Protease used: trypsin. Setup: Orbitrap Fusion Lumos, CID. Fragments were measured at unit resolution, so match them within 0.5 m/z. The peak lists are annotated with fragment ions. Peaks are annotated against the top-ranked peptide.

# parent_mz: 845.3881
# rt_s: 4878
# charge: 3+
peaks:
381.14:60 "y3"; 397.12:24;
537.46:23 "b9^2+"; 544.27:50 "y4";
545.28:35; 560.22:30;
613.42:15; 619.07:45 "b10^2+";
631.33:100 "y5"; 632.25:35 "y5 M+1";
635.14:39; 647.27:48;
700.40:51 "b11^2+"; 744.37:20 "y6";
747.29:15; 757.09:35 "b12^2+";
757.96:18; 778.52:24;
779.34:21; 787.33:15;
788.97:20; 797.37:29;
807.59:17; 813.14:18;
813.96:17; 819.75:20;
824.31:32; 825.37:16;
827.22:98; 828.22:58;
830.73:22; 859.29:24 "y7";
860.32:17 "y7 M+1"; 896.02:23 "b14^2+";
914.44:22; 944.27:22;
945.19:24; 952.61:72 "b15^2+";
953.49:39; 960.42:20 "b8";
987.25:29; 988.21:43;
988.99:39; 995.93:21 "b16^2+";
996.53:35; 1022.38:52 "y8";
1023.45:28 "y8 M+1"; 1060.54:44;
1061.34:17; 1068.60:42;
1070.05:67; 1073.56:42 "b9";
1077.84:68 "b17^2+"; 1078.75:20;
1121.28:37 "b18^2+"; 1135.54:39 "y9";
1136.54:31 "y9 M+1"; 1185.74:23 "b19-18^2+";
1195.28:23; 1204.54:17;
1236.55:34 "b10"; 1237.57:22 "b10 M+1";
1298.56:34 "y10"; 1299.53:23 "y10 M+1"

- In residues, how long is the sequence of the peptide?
  The peptide is 20 residues long.

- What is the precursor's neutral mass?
  2533.142 Da, the result of (m/z minus 1.00728) times 3.

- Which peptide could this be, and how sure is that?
  RAEDYPIDLYYLM[Dioxidation]DLSYSM[Oxidation]K [strong]

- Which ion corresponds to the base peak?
  Identity of m/z 631.33: y5 - the last 5 residues (SYSMK), charge 1+.

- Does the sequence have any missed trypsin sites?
  1 left uncut: after R1.

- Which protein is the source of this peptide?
  Integrin beta-1 (ITGB1, P05556, Homo sapiens), residues 137 to 156.